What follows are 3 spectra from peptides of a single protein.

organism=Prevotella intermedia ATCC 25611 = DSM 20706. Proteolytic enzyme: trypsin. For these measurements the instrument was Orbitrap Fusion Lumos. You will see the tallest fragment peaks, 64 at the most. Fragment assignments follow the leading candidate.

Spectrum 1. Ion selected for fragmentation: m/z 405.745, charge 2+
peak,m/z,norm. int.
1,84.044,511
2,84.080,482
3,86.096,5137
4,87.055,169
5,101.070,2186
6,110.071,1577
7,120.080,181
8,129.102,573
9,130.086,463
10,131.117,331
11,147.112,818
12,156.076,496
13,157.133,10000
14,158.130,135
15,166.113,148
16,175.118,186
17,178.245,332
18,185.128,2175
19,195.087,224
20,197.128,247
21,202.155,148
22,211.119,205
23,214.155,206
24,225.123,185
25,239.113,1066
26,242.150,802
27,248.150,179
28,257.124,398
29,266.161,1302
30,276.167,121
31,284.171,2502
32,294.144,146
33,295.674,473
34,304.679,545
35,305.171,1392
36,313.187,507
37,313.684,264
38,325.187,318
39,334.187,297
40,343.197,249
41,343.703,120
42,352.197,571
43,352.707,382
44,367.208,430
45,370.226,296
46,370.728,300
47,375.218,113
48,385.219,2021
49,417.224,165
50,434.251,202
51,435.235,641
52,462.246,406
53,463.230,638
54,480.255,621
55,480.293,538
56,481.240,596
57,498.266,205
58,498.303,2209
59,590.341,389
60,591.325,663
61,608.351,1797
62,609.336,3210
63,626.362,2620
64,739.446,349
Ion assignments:
  147.112 y1
  284.171 y2
  385.219 y3
  498.303 y4
  626.362 y5
  313.684 y5++
  739.446 y6
  370.226 y6++
  185.128 b2
  313.187 b3
  129.102 y1-H2O
  130.086 y1-NH3
  266.161 y2-H2O
  367.208 y3-H2O
  480.293 y4-H2O
  608.351 y5-H2O
  609.336 y5-NH3
  304.679 y5-H2O++
  305.171 y5-NH3++
  157.133 a2
  211.119 int TH-CO
  214.155 int LQ-CO
  239.113 int TH
  242.150 int LQ
  325.187 int QLT-H2O
  334.187 int LTH-H2O
  343.197 int QLT
  352.197 int LTH
  480.255 int QLTH
  84.044 Q-NH3 immonium
  84.080 K-NH3 immonium
  86.096 L/I immonium
  101.070 Q immonium
  110.071 H immonium
Top candidate: ALQLTHK
Chance of being right: 99%

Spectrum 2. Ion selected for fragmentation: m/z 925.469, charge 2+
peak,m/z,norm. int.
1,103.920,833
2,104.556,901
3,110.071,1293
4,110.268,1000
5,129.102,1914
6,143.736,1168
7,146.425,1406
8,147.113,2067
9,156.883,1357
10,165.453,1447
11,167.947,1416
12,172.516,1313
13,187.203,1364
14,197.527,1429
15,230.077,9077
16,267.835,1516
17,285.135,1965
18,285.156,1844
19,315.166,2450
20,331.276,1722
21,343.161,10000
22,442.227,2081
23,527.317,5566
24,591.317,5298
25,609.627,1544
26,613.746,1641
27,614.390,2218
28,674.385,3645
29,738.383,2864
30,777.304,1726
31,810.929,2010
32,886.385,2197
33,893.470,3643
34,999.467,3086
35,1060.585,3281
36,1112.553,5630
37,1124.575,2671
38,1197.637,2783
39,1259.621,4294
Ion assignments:
  147.113 y1
  591.317 y5
  738.383 y6
  1124.575 y9
  810.929 y13++
  230.077 b2
  343.161 b3
  442.227 b4
  886.385 b7
  999.467 b8
  1112.553 b9
  1259.621 b10
  129.102 y1-H2O
  527.317 y5-CH4SO
  674.385 y6-CH4SO
  1060.585 y9-CH4SO
  1197.637 y10-CH4SO
  315.166 a3
  893.470 precursor-CH4SO++
  285.135 int FH
  110.071 H immonium
Top candidate: DNIVFHC[Carbamidomethyl]LIFPSM[Oxidation]LK
Chance of being right: 99%

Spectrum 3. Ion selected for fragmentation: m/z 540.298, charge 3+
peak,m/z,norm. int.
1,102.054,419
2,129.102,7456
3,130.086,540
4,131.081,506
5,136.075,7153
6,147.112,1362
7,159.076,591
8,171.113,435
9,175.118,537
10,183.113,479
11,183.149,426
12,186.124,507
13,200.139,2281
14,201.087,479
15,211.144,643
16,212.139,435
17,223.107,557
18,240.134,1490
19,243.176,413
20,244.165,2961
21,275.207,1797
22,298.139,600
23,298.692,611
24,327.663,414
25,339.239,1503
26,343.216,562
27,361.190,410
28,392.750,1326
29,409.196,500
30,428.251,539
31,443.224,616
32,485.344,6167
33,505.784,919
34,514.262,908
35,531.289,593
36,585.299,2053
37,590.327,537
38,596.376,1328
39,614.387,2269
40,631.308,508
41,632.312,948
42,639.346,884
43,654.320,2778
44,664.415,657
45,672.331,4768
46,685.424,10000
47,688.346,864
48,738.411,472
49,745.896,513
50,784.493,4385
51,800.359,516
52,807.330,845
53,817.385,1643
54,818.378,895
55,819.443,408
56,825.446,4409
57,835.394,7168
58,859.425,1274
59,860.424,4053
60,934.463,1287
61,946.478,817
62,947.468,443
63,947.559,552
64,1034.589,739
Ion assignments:
  147.112 y1
  275.207 y2
  485.344 y4
  243.176 y4++
  614.387 y5
  685.424 y6
  343.216 y6++
  784.493 y7
  392.750 y7++
  947.559 y8
  1034.589 y9
  745.896 y14++
  200.139 b2
  443.224 b4
  514.262 b5
  585.299 b6
  672.331 b7
  835.394 b8
  934.463 b9
  129.102 y1-H2O
  130.086 y1-NH3
  596.376 y5-H2O
  298.692 y5-H2O++
  183.113 b2-NH3
  654.320 b7-H2O
  327.663 b7-H2O++
  817.385 b8-H2O
  409.196 b8-H2O++
  131.081 int AS-CO
  159.076 int AS
  171.113 int VA
  183.149 int PI-CO
  201.087 int EA
  211.144 int PI
  298.139 int AEP
  339.239 int PIK
  102.054 E immonium
  136.075 Y immonium
Top candidate: KANEAASYVAEPIKK
Chance of being right: 99%

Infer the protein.
Methionine--tRNA ligase (metG, A0A2M8TIC0).

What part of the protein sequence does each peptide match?
DNIVFHCLIFPSMLK (302-316), ALQLTHK (404-410), KANEAASYVAEPIKK (565-579).

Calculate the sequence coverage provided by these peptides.
5%, that is 37 of 687 residues.